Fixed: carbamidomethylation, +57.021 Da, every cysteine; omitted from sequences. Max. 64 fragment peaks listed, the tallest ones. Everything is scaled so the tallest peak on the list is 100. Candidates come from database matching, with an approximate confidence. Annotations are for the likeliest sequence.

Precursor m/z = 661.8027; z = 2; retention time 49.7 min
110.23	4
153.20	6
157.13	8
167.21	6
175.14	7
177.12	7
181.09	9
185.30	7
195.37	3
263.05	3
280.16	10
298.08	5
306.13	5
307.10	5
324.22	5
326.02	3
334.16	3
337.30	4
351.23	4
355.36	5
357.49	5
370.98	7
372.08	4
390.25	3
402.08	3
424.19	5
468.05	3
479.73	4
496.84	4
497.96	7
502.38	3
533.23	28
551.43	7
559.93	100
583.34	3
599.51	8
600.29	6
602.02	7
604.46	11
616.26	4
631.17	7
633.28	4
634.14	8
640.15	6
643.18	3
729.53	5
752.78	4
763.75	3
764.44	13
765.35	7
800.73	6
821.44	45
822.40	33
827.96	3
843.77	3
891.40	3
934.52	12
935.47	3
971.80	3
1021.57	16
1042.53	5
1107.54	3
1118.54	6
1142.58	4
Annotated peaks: 175.14 is y1, 533.23 is y4, 604.46 is y5, 764.44 is y6, 821.44 is y7, 934.52 is y8, 1021.57 is y9, 1118.54 is y10, 559.93 is y10++, 502.38 is b5, 157.13 is y1-H2O, 177.12 is a2, 765.35 is y6 iso1, 935.47 is y8 iso1
Best candidate: GFPSIGCAPCTR 99%
Chemical formula: C55H87N17O17S2
Theoretical neutral mass: 1321.5907 Da
Mass error: +0.1 ppm
Share of listed intensity explained: 50%
Cleavages seen: 8 of 11
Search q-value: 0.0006
Organism: Methylorubrum extorquens

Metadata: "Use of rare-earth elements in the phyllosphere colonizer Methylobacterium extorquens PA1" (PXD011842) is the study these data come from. The sample was prepared from Methylorubrum extorquens PA1. The digest was prepared with trypsin. Tandem mass spectra were obtained on Orbitrap Fusion by means of HCD fragmentation. Fragment masses are of low resolution, good to about 0.5 m/z.